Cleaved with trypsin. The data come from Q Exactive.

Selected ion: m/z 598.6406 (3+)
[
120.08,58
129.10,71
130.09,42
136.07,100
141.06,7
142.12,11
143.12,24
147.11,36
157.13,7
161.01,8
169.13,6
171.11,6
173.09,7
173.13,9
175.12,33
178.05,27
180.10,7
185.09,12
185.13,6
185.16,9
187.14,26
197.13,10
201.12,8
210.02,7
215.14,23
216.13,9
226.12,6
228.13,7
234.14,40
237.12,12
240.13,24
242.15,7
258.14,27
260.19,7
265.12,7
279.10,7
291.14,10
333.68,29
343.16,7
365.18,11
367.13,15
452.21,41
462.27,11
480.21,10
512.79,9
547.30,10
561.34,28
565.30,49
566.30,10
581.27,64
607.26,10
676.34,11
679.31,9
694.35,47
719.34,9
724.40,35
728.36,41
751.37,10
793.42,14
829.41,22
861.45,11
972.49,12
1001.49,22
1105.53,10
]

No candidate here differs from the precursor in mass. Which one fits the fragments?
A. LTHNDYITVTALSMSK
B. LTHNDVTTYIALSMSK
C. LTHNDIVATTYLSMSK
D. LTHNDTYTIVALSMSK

(C)
Matched ions (b and y): 8 for A, 8 for B, 13 for C and 8 for D.

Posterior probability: 99%
Fragment annotation: 129.10 [y1-H2O], 130.09 [y1-NH3], 136.07 [immonium Y], 143.12 [internal-VA-CO], 147.11 [y1], 171.11 [internal-VA], 173.09 [internal-AT], 173.13 [internal-LS-CO], 187.14 [a2], 197.13 [b2-H2O], 201.12 [internal-LS], 215.14 [b2], 216.13 [y2-H2O], 234.14 [y2], 237.12 [internal-TY-CO], 265.12 [internal-TY], 291.14 [b5 2+], 343.16 [internal-NDI], 365.18 [y3], 367.13 [internal-HND], 452.21 [y4], 480.21 [internal-HNDI], 547.30 [y5-H2O], 565.30 [y5], 581.27 [b5], 676.34 [b6-H2O], 694.35 [b6], 728.36 [y6], 793.42 [b7], 829.41 [y7], 1001.49 [y9]